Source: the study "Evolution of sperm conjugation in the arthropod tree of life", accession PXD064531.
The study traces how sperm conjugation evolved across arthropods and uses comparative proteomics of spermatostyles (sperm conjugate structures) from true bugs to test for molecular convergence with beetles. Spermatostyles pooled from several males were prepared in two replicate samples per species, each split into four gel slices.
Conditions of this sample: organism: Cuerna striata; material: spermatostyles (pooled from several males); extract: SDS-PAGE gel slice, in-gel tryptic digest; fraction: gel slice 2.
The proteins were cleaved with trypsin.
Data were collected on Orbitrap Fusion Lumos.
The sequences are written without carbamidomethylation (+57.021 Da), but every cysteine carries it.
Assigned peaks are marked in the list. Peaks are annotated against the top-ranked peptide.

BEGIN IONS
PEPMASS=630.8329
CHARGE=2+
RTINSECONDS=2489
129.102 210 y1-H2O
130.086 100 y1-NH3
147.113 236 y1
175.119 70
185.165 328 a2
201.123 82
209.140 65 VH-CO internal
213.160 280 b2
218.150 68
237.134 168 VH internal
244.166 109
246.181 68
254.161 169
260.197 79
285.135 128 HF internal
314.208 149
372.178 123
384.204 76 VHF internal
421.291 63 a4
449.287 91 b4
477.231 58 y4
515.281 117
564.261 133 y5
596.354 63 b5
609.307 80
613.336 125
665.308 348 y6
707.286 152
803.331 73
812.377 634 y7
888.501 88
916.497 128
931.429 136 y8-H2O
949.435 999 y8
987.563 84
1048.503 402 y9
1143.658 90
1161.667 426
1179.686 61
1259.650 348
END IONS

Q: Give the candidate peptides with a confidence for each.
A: VIVHFTSSNEK [99%]

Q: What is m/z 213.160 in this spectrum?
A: At m/z 213.160 the ion is b2, which denotes the first 2 residues (VI), charge 1+.

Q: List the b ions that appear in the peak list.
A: b2, b4 and b5.